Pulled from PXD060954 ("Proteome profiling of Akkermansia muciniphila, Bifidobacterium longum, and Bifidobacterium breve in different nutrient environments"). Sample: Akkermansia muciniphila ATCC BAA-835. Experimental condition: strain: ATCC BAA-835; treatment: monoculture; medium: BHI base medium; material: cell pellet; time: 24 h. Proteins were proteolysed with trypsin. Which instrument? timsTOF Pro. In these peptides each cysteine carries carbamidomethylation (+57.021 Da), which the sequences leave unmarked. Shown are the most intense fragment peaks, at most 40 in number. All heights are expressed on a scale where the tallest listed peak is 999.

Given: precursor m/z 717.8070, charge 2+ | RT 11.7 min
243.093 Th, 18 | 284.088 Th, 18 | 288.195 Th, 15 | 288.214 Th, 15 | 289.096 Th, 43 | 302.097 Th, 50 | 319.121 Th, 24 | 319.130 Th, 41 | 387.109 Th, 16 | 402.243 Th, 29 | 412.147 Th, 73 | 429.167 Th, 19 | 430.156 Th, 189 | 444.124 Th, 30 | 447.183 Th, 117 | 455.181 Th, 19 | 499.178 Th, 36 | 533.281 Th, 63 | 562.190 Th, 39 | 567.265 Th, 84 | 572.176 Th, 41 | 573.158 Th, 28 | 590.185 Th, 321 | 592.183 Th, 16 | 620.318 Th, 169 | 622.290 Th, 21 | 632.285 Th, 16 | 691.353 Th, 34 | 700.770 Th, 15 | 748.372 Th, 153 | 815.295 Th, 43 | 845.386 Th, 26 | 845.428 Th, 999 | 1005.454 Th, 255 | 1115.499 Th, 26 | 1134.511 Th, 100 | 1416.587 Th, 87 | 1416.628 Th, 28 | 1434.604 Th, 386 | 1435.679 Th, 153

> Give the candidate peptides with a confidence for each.
DGEQCPGASMNLR (confidence 0.99)

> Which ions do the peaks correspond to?
284.09 b3-H2O | 289.10 int QC | 302.10 b3 | 402.24 y3 | 412.15 b4-H2O | 430.16 b4 | 533.28 y4 | 562.19 a5 | 567.27 y10(2+) | 572.18 b5-H2O | 573.16 b5-NH3 | 590.19 b5 | 620.32 y5 | 691.35 y6 | 748.37 y7 | 815.30 b8 | 845.43 y8 | 1005.45 y9 | 1115.50 y10-H2O | 1434.60 prec

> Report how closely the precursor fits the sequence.
The calculated m/z comes out at 717.8087, for an error of -2.3 ppm.

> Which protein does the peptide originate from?
2-isopropylmalate synthase (leuA, B2ULC1), residues 14 to 26.

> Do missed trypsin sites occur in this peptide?
Missed cleavages: none.

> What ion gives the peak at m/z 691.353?
The peak at m/z 691.353 comes from y6, that is, the last 6 residues (ASMNLR), charge 1+.